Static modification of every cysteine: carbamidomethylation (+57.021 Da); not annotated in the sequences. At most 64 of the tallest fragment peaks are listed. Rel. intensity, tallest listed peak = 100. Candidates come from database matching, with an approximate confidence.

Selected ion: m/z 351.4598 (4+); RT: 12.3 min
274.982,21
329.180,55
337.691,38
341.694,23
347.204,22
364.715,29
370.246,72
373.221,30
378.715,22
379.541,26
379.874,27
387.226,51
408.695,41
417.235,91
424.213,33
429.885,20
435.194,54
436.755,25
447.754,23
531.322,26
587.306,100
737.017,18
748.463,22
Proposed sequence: KTAHVHVVLAEAK (confidence 90%)
PTMs: none
Elemental formula: C63H107N19O17
Calculated mass: 1401.8092 Da
Intensity explained: 27%
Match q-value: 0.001
From protein: Large ribosomal subunit protein uL22 (rplV, Q1D770)
Taxon: Myxococcus xanthus
Precursor neutral mass: 1401.810 Da
Fragment matches:
329.180 y3-H2O
337.691 b6++
347.204 parent-NH3++++
378.715 b7-NH3++
387.226 b7++
436.755 b8++
531.322 y5

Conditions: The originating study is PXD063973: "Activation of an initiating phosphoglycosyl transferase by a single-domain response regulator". The specimen is from Myxococcus xanthus DK 1622. Peptides were produced with trypsin as the protease. Recorded with HCD fragmentation (instrument: Orbitrap Exploris 480).